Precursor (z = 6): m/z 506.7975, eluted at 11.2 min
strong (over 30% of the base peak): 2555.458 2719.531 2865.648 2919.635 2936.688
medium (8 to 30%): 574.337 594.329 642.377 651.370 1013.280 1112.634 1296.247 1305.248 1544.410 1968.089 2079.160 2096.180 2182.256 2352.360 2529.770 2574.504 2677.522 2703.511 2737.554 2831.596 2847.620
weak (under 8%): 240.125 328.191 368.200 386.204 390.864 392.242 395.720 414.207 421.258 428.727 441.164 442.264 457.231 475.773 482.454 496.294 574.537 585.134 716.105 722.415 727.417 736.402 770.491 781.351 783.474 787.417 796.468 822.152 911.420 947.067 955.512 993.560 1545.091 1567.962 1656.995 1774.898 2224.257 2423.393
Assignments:
390.864 y8+++
1968.089 y15
2096.180 y16 +K
2224.257 y17 +K
1112.634 y17++
2352.360 y18 +K
1305.248 y20++ +EK
2737.554 y21 +Q
2865.648 y22 +K
2936.688 y23 +A
2079.160 y16-NH3
1296.247 y20-H2O++
2719.531 y21-H2O
2847.620 y22-H2O
2919.635 y23-NH3
328.191 int AKQ
386.204 int KQE
457.231 int AKQE
Top hit: VAKQEKKKKKTGRAKRRMQYNRRF, probability 90%
PTMs: none
Chemical formula: C131H231N49O32S
Monoisotopic mass: 3034.7675 Da
Bonds covered: 9 of 23
Source protein: Ubiquitin-like FUBI-ribosomal protein eS30 fusion protein (FAU, P62861)
Residues: 93-116
Organism: Homo sapiens
Precursor neutral mass: 3034.741 Da
Order not shown by the fragments: E5-K6, K10-R16, R17-F24

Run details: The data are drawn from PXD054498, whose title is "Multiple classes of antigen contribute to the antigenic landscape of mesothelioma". This sample is of Homo sapiens origin. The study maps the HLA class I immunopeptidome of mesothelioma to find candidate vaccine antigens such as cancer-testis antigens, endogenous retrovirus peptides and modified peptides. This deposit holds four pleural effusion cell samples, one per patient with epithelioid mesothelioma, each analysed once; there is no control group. Recorded for this sample: material: pleural effusion cells; clinical group: epithelioid malignant pleural mesothelioma; extract: HLA class I peptides (W6/32 immunoprecipitation). There was no protease digestion in this experiment. Data acquired on Bruker Daltonics timsTOF series.